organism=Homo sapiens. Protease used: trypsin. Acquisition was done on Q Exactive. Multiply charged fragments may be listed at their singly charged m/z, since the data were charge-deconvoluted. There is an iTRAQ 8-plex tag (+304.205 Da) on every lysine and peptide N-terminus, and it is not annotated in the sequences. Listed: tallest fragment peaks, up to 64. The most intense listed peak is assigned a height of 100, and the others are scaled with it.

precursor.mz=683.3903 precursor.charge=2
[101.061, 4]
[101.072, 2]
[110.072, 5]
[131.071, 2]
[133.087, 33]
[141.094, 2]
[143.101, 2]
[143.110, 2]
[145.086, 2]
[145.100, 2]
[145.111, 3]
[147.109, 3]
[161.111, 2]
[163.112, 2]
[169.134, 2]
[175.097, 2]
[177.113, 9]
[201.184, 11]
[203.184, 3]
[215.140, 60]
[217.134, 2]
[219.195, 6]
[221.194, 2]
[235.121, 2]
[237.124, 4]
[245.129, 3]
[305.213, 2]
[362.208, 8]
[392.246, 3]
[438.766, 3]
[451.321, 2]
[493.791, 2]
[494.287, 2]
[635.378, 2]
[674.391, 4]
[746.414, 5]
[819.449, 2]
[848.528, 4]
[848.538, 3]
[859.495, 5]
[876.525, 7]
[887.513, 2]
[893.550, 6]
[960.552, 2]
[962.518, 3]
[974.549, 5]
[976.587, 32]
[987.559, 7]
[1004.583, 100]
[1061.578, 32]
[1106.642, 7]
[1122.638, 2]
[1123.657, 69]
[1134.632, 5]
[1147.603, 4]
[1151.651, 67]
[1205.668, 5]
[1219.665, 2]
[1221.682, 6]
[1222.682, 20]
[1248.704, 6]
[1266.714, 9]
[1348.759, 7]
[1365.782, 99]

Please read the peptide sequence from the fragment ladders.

The precursor, m/z 683.3903 with charge state 2+, has neutral mass 1364.766 Da.

y series | from C-terminus | start H2O + H+ (19.018):
y2 215.140: +196.122 = a gap that could be P + V
y3 362.208: +147.068 = F
y? 887.513: +525.305 = a gap (residues unknown)
y? 974.549: +87.036 = S
End of the y ladder to MH+: 391.22 = S with the terminal +304.21

Stepping through the b ions from the N-terminus, beginning from a proton (1.007):
b1 392.246: +391.239 = S with the terminal +304.21
b3 635.378: +243.132 = a gap that could be R + S
b? 876.525: +241.147 = a gap that could be L/I + Q
b? 1004.583: +128.058 = Q
b? 1151.651: +147.068 = F
b? 1248.704: +97.053 = P
Mass difference, last b ion to MH+ minus H2O: 99.06 = V

b 635.378 plus y 887.513 differs from the neutral mass plus two protons by 156.11 = R

These steps get as far as SSR[241.147 Da]QFPV, leaving the gaps open.

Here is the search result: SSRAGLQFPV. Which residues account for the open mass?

241.147 = AGL (calculated 241.143)
The whole peptide comes to 1364.772 Da, against 1364.766 measured.

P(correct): 0.99
Assigned peaks: immonium Q (101.072); y2 (215.140); internal FP-CO (217.134); internal FP (245.129); tag ion (305.213); y3 (362.208); b1 (392.246); b6 2+ (438.766); b7-H2O 2+ (493.791); b3 (635.378); parent-H2O 2+ (674.391); b5-NH3 (746.414); a6 (848.528); b6-NH3 (859.495); b6 (876.525); y8 (887.513); y9 (974.549); a7 (976.587); b7-NH3 (987.559); b7 (1004.583); a8 (1123.657); b8-NH3 (1134.632); b8 (1151.651); b9 (1248.704); parent (1365.782)